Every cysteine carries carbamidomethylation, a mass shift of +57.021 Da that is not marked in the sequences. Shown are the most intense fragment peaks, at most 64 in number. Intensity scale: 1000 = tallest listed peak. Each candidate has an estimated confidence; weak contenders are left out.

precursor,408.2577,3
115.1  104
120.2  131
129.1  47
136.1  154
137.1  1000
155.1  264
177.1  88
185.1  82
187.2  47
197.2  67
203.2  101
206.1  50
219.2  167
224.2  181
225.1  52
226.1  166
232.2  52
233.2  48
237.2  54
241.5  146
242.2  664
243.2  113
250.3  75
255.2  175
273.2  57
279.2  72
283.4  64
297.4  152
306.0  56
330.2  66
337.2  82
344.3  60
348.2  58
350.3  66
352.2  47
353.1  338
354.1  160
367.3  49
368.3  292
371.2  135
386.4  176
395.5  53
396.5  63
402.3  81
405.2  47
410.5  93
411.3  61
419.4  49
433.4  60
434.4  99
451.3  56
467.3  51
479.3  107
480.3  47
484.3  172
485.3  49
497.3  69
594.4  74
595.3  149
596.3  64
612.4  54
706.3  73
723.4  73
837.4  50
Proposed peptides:
1. K(+8)K(+8)IPQQLESK(+8) - 99%
Modified residues: a heavy SILAC label on K1, a heavy SILAC label on K2 and a heavy SILAC label on K10
Calculated mass: 1221.7507 Da
Backbone bonds with an ion: 7 of 9
Source protein: Eukaryotic translation initiation factor 5B (EIF5B, O60841)
Species: Homo sapiens
Precursor neutral mass: 1221.751 Da
Annotated peaks:
y1-H2O or b2^2 137.1
y1 155.1
y2-H2O 224.2
y2 242.2
b2-H2O 255.2
b2 273.2
b5-H2O^2 297.4
y3-H2O 353.1
b3-H2O 368.3
y3 371.2
b3 386.4
p-H2O^3 402.3
y7-H2O^2 410.5
y7^2 419.4
y4 484.3
y4 13C 485.3
y5-NH3 595.3
y5-NH3 13C 596.3
y5 612.4
y6-NH3 723.4
y7 837.4

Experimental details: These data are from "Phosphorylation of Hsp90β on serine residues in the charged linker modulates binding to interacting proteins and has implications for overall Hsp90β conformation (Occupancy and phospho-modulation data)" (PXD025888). Species sampled: Homo sapiens. Analysis was carried out on Orbitrap Fusion. Fragment tolerance: 0.5 m/z.